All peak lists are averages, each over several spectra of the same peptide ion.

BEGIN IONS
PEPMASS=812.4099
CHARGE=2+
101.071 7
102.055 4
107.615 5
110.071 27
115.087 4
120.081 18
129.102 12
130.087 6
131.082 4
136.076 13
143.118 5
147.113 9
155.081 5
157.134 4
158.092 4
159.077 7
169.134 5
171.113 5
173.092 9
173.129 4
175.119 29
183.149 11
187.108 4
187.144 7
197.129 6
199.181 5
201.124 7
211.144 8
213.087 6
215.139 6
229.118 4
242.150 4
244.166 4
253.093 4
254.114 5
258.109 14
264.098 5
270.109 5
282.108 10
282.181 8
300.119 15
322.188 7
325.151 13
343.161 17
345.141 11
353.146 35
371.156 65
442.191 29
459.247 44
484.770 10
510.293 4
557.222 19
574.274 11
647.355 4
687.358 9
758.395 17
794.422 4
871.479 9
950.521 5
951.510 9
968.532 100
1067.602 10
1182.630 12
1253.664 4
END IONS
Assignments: 175.119 y1 | 322.188 y2 | 459.247 y3 | 574.274 y4 | 687.358 y5 | 758.395 y6 | 871.479 y7 | 968.532 y8 | 484.770 y8(2+) | 1067.602 y9 | 1182.630 y10 | 1253.664 y11 | 213.087 b2 | 300.119 b3 | 371.156 b4 | 442.191 b5 | 557.222 b6 | 158.092 y1-17 | 950.521 y8-18 | 951.510 y8-17 | 282.108 b3-18 | 353.146 b4-18 | 343.161 a4 | 131.082 internal-SA-28 | 159.077 internal-SA | 169.134 internal-VP-28 | 183.149 internal-PL-28 | 197.129 internal-VP | 201.124 internal-ID-28 | 211.144 internal-PL | 229.118 internal-ID | 253.093 internal-DH | 258.109 internal-AAD | 282.181 internal-PLA | 345.141 internal-SAAD | 510.293 internal-PLAID | 647.355 internal-PLAIDH | 110.071 immonium H | 120.081 immonium F
Interpretation: E[Glu->pyro-Glu]TSAADVPLAIDHFR
Conf.: 99%
Other candidates: -
Mods: cyclisation to pyroglutamate on E1
Calculated monoisotopic mass: 1622.8053 Da
Intensity explained: 80%
Bond coverage: 13 of 14
Protein's organism: Escherichia coli

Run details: Sample: Escherichia coli. For these spectra the fragmentation method was HCD.